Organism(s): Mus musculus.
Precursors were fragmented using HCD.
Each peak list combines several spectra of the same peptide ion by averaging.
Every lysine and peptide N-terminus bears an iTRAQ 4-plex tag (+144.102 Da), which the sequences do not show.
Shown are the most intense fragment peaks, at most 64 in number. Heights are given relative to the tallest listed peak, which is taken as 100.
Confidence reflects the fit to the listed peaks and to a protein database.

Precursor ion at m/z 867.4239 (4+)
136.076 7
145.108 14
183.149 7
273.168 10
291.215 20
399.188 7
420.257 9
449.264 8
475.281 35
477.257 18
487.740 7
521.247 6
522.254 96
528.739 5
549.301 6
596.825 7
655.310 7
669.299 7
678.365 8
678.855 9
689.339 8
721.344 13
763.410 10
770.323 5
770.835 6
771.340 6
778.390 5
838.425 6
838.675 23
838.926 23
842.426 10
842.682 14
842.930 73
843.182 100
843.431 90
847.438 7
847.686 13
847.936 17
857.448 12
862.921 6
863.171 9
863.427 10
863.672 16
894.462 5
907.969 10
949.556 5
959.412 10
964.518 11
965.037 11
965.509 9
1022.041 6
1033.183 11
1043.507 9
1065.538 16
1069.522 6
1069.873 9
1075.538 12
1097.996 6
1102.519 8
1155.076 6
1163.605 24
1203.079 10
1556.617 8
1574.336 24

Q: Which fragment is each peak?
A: {"136.076": "imm. Y", "145.108": "whole tag", "273.168": "b1+", "291.215": "y1+", "399.188": "internal PVSD", "420.257": "y2+", "449.264": "a3+", "475.281": "y5++", "477.257": "b3+", "487.740": "b7++", "522.254": "b8-H3PO4++", "549.301": "y3+", "596.825": "y7++", "669.299": "b10++", "678.365": "y8++", "678.855": "y8++ isotope", "689.339": "b5+", "721.344": "b12-H3PO4++", "763.410": "y10++", "842.930": "precursor-H3PO4++++", "843.182": "precursor-H3PO4++++ isotope", "843.431": "precursor-H3PO4++++ 2nd isotope", "857.448": "y12++", "862.921": "precursor-H2O++++", "863.171": "precursor-NH3++++", "863.427": "precursor-NH3++++ isotope", "863.672": "precursor-NH3++++ 2nd isotope", "907.969": "y13++", "949.556": "y5+", "964.518": "y14++", "1043.507": "b8-H3PO4+", "1065.538": "y16++", "1163.605": "y18++"}

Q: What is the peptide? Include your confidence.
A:
1. QGFPDRES[Phospho]PVSDLTSTGLYQDKQEEK | 0.99